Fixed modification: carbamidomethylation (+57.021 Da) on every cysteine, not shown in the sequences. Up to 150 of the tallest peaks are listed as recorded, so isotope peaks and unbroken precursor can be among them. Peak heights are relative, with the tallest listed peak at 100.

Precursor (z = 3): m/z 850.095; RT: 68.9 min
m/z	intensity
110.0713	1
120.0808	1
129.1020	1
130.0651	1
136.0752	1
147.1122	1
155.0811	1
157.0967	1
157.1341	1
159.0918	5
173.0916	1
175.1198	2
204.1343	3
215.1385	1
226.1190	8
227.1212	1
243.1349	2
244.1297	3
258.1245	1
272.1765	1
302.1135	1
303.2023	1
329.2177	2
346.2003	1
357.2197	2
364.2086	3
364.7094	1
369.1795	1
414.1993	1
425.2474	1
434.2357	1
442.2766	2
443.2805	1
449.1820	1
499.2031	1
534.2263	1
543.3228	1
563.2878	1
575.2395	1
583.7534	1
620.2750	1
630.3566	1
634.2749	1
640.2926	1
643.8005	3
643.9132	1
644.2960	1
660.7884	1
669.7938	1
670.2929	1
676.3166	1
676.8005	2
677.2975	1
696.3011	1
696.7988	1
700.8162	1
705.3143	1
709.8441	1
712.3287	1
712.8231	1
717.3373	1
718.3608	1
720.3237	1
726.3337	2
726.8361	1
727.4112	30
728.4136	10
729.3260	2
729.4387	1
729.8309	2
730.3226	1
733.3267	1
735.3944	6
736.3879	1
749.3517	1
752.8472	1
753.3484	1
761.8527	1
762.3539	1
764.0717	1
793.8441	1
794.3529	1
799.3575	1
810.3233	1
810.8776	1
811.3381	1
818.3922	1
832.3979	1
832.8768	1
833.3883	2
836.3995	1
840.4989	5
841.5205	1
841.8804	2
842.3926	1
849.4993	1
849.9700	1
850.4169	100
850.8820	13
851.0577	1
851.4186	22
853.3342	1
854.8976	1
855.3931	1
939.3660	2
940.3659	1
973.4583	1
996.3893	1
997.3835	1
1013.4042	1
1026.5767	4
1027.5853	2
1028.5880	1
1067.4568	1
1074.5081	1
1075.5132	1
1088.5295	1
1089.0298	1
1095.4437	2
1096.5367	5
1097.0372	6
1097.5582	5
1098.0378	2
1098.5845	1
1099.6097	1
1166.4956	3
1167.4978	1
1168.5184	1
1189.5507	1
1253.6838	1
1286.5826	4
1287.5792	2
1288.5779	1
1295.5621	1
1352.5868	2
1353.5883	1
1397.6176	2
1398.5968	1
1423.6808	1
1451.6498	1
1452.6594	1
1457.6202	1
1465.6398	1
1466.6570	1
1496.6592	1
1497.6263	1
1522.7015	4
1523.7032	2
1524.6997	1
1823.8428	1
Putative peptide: ATALPSDNHCVEGVAWLPSTPGIR [firm]
Formula: C111H174N32O35S
Monoisotopic mass: 2547.2540 Da
Bond coverage: 14 of 23
Protein: Ataxin-1 (Atxn1, P54254)
Protein positions: 30-53
Taxon: Mus musculus
Stretches of unproven order: A1-T2, P5-C10, V11-E12, P21-I23
Marked peaks: [(175.1198, "y1"), (442.2766, "y4"), (543.3228, "y5"), (630.3566, "y6"), (727.4112, "y7"), (364.2086, "y7^2"), (840.4989, "y8"), (1026.5767, "y9"), (1253.6838, "y12"), (1096.5367, "y20^2"), (173.0916, "b2"), (244.1297, "b3"), (357.2197, "b4"), (1067.4568, "b10"), (534.2263, "b10^2"), (1295.5621, "b12"), (1352.5868, "b13"), (676.8005, "b13^2"), (1451.6498, "b14"), (726.3337, "b14^2"), (1522.7015, "b15"), (761.8527, "b15^2"), (854.8976, "b16^2"), (425.2474, "y4-17"), (155.0811, "b2-18"), (226.1190, "b3-18"), (717.3373, "b14-18^2"), (752.8472, "b15-18^2"), (329.2177, "a4"), (129.1020, "internal-GV-28"), (157.0967, "internal-GV"), (258.1245, "internal-AW"), (110.0713, "immonium H"), (159.0918, "immonium W"), (227.1212, "b3-18+i"), (364.7094, "y7^2+i"), (443.2805, "y4+i"), (677.2975, "b13^2+i"), (726.8361, "b14^2+i"), (728.4136, "y7+i"), (753.3484, "b15-18^2+i"), (762.3539, "b15^2+i"), (855.3931, "b16^2+i"), (1027.5853, "y9+i"), (1028.5880, "y9+2i"), (1097.0372, "y20^2+i"), (1353.5883, "b13+i"), (1452.6594, "b14+i"), (1523.7032, "b15+i"), (1524.6997, "b15+2i")]

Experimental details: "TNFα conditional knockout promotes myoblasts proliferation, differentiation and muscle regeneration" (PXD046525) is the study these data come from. Sample organism: Mus musculus. The sample: material: primary myoblasts; genotype: floxed control (Tnf flox); time: 2 days differentiation; extract: nuclear protein fraction. The proteins were cleaved with trypsin. Instrument and fragmentation method: Orbitrap Exploris 480, HCD.